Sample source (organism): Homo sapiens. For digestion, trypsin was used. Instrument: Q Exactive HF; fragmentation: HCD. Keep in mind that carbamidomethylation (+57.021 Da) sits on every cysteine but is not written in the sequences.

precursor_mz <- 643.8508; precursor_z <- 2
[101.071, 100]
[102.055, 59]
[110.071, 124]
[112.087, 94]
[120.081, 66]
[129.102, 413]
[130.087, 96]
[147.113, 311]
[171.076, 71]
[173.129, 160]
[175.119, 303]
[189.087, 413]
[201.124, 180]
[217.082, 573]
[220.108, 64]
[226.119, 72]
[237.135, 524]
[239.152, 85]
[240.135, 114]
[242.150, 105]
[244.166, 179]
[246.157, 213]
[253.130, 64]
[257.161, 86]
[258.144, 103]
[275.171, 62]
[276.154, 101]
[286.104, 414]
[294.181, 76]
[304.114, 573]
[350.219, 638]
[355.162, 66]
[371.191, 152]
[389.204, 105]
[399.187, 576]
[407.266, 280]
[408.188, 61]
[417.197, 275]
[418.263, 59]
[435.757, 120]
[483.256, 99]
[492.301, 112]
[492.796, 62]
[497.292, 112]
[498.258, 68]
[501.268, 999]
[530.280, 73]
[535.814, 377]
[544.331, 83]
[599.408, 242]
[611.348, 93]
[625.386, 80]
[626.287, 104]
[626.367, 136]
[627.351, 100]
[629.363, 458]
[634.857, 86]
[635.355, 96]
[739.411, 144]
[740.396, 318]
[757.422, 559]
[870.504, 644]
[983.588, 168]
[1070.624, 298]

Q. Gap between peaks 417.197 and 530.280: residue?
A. The gap amounts to 113.083; the matching residue is leucine or isoleucine (L/I) at residue mass 113.084.

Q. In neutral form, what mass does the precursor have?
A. 1285.687 Da, from (m/z − 1.00728) × 2.

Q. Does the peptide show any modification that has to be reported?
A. No, none.

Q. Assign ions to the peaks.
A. y1 147.113 | y2 276.154 | y4 501.268 | y5 629.363 | y6 757.422 | y7 870.504 | y7++ 435.757 | y8 983.588 | y8++ 492.301 | y9 1070.624 | y9++ 535.814 | b2 217.082 | b3 304.114 | b4 417.197 | b5 530.280 | y1-H2O 129.102 | y1-NH3 130.087 | y2-H2O 258.144 | y4-H2O 483.256 | y5-H2O 611.348 | y6-H2O 739.411 | y6-NH3 740.396 | b3-H2O 286.104 | b4-H2O 399.187 | a2 189.087 | a4 389.204 | int SL-CO 173.129 | int SL 201.124 | int PQ 226.119 | int IQ 242.150 | int QK 257.161 | int PQE 355.162 | imm(Q) 101.071 | imm(E) 102.055

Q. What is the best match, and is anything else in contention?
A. SESLIQKPQEK - 0.99

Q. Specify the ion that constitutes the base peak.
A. The ion observed at m/z 501.268 is y4. It represents the last 4 residues (PQEK), charge 1+.

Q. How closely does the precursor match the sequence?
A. Computed m/z 643.8512, giving -0.6 ppm error.

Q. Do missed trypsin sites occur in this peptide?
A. There are none.